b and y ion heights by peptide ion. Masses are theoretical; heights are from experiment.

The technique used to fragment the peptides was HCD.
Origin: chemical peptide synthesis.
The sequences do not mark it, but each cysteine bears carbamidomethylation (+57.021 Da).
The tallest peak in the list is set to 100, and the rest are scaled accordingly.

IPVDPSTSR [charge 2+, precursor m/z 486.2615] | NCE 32
175.119 9 y1+
211.144 28 b2+
262.151 1 y2+
274.145 7 y5++
310.213 3 b3+
331.659 1 y6++
363.199 2 y3+
425.239 10 b4+
429.719 32 y8++
450.231 4 y4+
547.283 100 y5+
662.310 50 y6+
761.379 17 y7+
858.432 8 y8+

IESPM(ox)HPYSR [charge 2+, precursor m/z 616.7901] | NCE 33
175.119 20 y1+
243.134 29 b2+
330.166 19 b3+
330.167 19 y5++
452.211 65 y7++
495.727 44 y8++
522.267 100 y4+
659.326 26 y5+
903.414 29 y7+
990.446 20 y8+

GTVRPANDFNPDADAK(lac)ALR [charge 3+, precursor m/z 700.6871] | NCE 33
159.076 4 b2+
175.119 16 y1+
258.145 1 b3+
280.182 1 y4++
288.203 5 y2+
315.700 1 y5++
348.693 1 b7++
359.240 11 y3+
373.214 1 y6++
406.206 5 b8++
408.732 1 y7++
414.246 15 b4+
466.246 2 y8++
479.741 5 b9++
511.299 1 b5+
514.772 33 y9++
536.762 4 b10++
559.356 15 y4+
571.794 1 y10++
582.336 4 b6+
585.289 2 b11++
630.393 40 y5+
696.379 10 b7+
745.420 25 y6+
795.381 1 y14++
811.406 94 b8+
816.457 50 y7+
921.958 1 y16++
931.484 40 y8+
958.474 27 b9+
963.471 1 b18++
971.492 1 y17++
1028.537 100 y9+
1072.517 46 b10+
1142.580 11 y10+
1284.597 1 b12+
1289.648 1 y11+
1470.661 1 b14+
1541.698 1 b15+